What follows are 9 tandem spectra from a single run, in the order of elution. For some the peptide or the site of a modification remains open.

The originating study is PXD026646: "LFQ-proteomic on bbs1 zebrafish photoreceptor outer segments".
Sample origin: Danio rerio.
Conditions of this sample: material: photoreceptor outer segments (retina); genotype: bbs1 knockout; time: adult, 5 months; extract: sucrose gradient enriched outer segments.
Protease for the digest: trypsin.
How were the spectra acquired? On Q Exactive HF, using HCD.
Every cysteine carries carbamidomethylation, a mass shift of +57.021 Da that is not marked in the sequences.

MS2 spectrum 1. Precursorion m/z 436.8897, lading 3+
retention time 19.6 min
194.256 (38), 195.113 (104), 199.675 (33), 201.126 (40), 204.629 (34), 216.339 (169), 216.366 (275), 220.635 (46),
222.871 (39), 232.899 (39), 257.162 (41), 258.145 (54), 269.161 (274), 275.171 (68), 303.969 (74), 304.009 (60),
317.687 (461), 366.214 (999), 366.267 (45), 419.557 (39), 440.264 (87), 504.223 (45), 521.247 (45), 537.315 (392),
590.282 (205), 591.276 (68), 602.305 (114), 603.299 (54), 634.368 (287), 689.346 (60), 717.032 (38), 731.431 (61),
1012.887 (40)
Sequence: QHTPGVVAEDQK
Match probability: 0.90
Error: +0.2 ppm | Source protein: Protein piccolo (pclob, A0A8M3AJG6)
Interpreted peaks:
275.171,y(2)
590.282,y(5)
689.346,y(6)
521.247,b(5)
257.162,y(2)-H2O
258.145,y(2)-NH3
504.223,b(5)-NH3
602.305,b(6)-H2O
603.299,b(6)-NH3

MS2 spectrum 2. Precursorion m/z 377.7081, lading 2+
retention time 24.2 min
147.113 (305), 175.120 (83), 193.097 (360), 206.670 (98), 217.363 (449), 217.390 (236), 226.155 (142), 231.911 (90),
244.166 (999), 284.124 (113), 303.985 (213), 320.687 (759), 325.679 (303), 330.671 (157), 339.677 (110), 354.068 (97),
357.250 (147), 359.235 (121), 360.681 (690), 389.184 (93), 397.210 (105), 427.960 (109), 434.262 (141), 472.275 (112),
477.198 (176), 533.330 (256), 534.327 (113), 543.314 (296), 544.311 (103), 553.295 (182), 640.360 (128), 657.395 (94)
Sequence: NPADLPK
Match probability: 0.98
Error: -0.6 ppm
Interpreted peaks:
147.113,y(1)
244.166,y(2)
357.250,y(3)
472.275,y(4)
543.314,y(5)
640.360,y(6)
320.687,y(6)^2+
226.155,y(2)-H2O
284.124,PAD internal
397.210,PADL internal

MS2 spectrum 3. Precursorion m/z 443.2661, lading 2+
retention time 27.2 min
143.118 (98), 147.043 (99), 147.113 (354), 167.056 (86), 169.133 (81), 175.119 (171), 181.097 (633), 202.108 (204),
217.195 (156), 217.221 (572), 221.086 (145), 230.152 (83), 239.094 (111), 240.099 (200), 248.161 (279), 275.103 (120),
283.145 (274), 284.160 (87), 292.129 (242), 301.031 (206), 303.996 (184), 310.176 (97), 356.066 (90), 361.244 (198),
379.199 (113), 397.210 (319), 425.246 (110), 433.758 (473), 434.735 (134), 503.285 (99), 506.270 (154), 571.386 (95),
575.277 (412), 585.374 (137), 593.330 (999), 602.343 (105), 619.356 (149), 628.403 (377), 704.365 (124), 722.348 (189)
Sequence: not identified

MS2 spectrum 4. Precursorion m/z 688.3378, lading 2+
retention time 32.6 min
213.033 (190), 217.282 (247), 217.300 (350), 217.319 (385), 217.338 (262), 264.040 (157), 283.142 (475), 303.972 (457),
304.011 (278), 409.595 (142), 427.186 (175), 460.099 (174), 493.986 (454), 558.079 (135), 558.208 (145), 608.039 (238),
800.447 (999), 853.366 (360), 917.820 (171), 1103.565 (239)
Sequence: unknown

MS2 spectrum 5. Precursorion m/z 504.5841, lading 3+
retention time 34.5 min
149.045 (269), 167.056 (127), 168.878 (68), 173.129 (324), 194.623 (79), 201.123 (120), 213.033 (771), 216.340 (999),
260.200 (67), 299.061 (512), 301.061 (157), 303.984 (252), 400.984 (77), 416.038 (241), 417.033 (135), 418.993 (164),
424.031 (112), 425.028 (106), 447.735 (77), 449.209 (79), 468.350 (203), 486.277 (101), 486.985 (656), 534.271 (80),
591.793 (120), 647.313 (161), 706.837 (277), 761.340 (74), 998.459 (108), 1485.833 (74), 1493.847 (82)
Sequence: VTEALTHEGYTYK
Match probability: 0.90
Error: +0.1 ppm | Source protein: D-2-hydroxyglutarate dehydrogenase, mitochondrial (d2hgdh, A1L258)
Interpreted peaks:
449.209,y(7)^2+
998.459,y(8)
591.793,y(10)^2+
706.837,y(12)^2+
201.123,b(2)
647.313,y(11)-H2O^2+
173.129,a(2)

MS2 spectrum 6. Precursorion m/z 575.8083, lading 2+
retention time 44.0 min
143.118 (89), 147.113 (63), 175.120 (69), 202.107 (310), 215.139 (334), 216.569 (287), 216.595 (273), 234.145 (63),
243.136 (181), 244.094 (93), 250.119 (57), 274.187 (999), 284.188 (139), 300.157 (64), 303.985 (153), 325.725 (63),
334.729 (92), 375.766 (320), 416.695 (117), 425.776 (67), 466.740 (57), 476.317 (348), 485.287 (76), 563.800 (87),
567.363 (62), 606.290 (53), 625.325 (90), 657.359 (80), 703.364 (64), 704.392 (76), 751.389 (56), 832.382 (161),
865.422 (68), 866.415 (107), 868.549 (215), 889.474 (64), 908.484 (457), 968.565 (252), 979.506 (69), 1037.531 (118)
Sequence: IEGFQTQISK
Match probability: 0.90
Error: -0.8 ppm | Source protein: Proteasome activator complex subunit 1 (psme1, Q9PTH5)
Interpreted peaks:
147.113,y(1)
234.145,y(2)
704.392,y(6)
908.484,y(8)
1037.531,y(9)
243.136,b(2)
300.157,b(3)
215.139,a(2)

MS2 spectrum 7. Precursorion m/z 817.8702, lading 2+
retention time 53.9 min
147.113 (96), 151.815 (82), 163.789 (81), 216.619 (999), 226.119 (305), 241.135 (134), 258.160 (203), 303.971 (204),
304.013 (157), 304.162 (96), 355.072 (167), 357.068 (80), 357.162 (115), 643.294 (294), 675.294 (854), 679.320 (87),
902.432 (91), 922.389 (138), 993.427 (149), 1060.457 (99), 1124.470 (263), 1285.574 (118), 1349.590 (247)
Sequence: WVPQMADQEEVM(ox)R
Match probability: 0.90
Error: +1.8 ppm | Source protein: hydroxymethylglutaryl-CoA lyase (hmgcl, Q7ZV32)
Interpreted peaks:
679.320,y(5)
922.389,y(7)
993.427,y(8)
1124.470,y(9)
1349.590,y(11)
675.294,y(11)^2+
1285.574,y(11)-CH4SO
643.294,y(11)-CH4SO^2+
258.160,a(2)

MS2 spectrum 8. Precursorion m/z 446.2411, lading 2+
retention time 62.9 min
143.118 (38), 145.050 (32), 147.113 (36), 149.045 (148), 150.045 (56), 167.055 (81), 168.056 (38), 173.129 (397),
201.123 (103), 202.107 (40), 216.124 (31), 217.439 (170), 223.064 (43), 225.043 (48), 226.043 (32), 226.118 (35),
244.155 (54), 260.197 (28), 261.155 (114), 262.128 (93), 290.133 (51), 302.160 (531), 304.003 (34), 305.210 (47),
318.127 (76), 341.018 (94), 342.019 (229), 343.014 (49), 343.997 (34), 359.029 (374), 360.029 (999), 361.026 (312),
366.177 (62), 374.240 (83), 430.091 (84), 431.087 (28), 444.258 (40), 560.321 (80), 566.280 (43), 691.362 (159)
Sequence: SLMWINK
Match probability: 0.85
Error: -0.9 ppm | Source protein: Cannabinoid receptor-interacting protein 1a (cnrip1a, Q6DBX3)
Interpreted peaks:
147.113,y(1)
261.155,y(2)
374.240,y(3)
560.321,y(4)
691.362,y(5)
201.123,b(2)
173.129,a(2)

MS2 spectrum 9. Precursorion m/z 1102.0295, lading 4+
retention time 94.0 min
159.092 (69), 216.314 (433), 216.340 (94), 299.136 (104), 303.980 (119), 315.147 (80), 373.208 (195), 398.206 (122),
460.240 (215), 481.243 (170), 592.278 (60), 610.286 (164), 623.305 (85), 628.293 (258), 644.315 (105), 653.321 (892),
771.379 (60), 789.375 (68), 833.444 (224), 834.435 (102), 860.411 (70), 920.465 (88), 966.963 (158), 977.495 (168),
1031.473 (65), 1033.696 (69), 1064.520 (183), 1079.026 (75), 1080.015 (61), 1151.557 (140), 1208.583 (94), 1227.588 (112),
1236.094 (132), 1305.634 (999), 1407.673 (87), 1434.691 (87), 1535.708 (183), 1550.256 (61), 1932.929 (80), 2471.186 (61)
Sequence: unidentified